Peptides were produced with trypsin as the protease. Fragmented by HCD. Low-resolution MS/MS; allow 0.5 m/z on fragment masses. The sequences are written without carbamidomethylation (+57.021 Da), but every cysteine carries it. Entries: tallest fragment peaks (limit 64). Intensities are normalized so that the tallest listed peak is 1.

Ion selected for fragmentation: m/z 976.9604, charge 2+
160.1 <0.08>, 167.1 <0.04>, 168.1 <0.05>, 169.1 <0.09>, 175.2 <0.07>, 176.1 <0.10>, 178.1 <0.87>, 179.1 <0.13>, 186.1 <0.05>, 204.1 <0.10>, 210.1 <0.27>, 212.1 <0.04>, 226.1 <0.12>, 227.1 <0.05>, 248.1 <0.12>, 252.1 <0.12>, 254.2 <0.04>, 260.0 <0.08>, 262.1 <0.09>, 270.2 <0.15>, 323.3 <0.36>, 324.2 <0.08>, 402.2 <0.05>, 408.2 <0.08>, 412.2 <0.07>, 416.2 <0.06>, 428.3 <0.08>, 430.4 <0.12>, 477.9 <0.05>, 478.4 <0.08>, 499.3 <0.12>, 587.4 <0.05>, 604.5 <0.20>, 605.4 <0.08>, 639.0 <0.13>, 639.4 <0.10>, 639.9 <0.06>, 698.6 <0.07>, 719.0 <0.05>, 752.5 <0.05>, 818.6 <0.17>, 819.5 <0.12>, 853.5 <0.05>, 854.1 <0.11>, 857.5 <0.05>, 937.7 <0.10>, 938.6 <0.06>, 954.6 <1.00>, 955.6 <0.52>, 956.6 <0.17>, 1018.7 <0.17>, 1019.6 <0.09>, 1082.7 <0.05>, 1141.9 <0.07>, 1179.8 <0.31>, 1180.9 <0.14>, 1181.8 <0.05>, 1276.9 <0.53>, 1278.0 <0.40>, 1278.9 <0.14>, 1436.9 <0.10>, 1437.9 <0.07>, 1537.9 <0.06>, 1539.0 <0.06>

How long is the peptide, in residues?
It contains 18 residues.

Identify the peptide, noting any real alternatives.
1. SCPATCPPKPPTCAPGVR (99%)

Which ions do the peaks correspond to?
175.2 = y1+ | 248.1 = b2+ | 416.2 = b4+ | 428.3 = y4+ | 477.9 = y9++ | 499.3 = y5+ or b5-H2O+ | 639.0 = y12++ or b12-H2O++ | 857.5 = y8+ | 937.7 = y9-NH3+ | 938.6 = y9-NH3+ M+1 | 954.6 = y9+ | 955.6 = y9+ M+1 | 1082.7 = y10+ | 1179.8 = y11+ | 1180.9 = y11+ M+1 | 1276.9 = y12+ | 1278.0 = y12+ M+1 | 1436.9 = y13+ | 1437.9 = y13+ M+1 | 1537.9 = y14+ | 1539.0 = y14+ M+1